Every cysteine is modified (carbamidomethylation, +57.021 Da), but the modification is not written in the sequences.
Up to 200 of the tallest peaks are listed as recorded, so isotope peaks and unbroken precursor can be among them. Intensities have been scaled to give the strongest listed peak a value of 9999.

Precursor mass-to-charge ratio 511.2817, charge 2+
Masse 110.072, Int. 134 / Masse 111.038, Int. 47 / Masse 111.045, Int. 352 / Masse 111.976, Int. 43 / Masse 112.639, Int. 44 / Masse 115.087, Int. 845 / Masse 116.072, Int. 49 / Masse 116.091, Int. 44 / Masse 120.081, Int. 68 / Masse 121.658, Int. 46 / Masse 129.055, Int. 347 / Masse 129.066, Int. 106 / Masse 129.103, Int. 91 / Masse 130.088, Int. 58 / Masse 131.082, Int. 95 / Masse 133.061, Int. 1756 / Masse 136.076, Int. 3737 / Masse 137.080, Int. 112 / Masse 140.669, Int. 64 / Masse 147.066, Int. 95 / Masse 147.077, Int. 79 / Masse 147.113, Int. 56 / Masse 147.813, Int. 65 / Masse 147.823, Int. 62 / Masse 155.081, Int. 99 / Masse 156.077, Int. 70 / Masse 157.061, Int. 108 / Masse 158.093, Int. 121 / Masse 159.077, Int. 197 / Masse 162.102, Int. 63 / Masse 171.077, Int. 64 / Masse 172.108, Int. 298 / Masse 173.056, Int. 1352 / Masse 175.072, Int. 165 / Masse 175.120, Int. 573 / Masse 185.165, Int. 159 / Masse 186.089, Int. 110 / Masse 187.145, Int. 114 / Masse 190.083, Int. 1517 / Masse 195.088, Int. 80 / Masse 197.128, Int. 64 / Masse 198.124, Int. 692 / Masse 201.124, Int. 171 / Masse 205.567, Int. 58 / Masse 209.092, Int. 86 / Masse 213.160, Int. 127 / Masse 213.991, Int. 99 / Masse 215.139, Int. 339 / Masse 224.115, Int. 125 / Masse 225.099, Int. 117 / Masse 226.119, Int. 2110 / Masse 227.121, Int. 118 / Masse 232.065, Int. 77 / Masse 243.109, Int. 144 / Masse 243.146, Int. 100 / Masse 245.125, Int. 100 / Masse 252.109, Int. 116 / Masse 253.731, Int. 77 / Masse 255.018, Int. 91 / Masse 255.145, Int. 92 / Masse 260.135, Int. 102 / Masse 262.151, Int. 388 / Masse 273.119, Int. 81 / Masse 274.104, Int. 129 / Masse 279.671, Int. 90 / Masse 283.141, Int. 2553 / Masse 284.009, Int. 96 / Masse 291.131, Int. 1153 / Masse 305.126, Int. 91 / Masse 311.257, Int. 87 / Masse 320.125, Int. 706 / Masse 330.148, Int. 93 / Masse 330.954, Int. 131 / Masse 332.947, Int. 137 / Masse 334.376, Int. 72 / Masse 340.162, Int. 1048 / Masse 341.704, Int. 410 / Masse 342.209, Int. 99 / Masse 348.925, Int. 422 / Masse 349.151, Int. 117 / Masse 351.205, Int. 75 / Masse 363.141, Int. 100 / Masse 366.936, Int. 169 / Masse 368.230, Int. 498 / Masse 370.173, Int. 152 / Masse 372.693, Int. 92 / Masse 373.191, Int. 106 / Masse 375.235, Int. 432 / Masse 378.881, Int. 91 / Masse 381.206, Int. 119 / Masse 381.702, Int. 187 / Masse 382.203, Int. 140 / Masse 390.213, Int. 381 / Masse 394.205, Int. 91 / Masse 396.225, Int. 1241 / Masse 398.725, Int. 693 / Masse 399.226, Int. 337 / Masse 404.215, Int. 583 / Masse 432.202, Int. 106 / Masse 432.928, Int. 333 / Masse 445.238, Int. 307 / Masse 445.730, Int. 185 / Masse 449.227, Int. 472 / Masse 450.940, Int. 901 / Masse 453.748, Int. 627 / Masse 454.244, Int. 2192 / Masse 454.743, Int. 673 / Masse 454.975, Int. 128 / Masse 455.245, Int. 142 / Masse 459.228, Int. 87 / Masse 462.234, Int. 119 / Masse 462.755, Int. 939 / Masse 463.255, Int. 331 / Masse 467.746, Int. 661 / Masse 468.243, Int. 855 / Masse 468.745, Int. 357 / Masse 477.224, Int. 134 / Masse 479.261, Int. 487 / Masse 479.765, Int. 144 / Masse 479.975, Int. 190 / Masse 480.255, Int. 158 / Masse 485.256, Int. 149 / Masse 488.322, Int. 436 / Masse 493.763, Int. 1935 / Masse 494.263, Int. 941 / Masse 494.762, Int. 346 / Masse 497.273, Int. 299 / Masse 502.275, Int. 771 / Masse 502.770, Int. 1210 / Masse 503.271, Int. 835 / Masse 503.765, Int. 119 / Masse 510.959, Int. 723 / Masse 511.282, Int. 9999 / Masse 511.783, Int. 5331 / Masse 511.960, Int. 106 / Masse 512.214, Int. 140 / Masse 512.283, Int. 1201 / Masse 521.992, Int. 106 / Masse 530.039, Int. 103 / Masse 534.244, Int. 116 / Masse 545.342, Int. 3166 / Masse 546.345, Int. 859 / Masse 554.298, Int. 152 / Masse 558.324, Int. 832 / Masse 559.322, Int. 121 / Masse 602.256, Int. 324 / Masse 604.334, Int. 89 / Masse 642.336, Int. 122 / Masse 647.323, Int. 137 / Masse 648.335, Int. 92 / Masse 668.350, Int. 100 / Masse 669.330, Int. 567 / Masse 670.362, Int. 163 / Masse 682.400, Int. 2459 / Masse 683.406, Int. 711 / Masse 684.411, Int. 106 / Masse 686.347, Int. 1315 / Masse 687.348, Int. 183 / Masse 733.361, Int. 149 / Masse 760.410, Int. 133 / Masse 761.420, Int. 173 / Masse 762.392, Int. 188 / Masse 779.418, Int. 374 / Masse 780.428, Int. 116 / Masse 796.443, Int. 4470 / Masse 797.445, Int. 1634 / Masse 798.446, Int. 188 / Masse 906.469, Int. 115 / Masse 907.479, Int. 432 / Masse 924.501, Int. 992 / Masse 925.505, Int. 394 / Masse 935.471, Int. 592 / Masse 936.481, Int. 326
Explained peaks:
175.120 → y1 +R
262.151 → y2 +S
375.235 → y3 +L
488.322 → y4 +L
545.342 → y5 +G
682.400 → y6 +H
341.704 → y6(2+)
796.443 → y7 +N
398.725 → y7(2+)
924.501 → y8 +Q
462.755 → y8(2+)
226.119 → b2 +PQ
340.162 → b3 +N
477.224 → b4 +H
534.244 → b5 +G
647.323 → b6 +L
760.410 → b7 +L
158.093 → y1-NH3
245.125 → y2-NH3
779.418 → y7-NH3
390.213 → y7-NH3(2+)
907.479 → y8-NH3
453.748 → y8-H2O(2+)
454.244 → y8-NH3(2+)
209.092 → b2-NH3
198.124 → a2
449.227 → a4
502.275 → precursor-H2O(2+)
502.770 → precursor-NH3(2+)
511.282 → precursor(2+)
195.088 → internal-HG
201.124 → internal-LS
224.115 → internal-NH-CO
243.109 → internal-QN
252.109 → internal-NH
110.072 → Imm-H
227.121 → b2+i
342.209 → y6(2+)+i
399.226 → y7(2+)+i
454.743 → y8-NH3(2+)+i
455.245 → y8-NH3(2+)+2i
463.255 → y8(2+)+i
503.271 → precursor-NH3(2+)+i
511.783 → precursor(2+)+i
512.283 → precursor(2+)+2i
546.345 → y5+i
683.406 → y6+i
684.411 → y6+2i
780.428 → y7-NH3+i
797.445 → y7+i
798.446 → y7+2i
925.505 → y8+i
Best hit: PQNHGLLSR
Probability correct: 99%
Chemical formula: C43H72N16O13; Bond coverage: 8 of 8; Taxon: Homo sapiens

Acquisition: Organism(s): Homo sapiens. Which fragmentation method? HCD.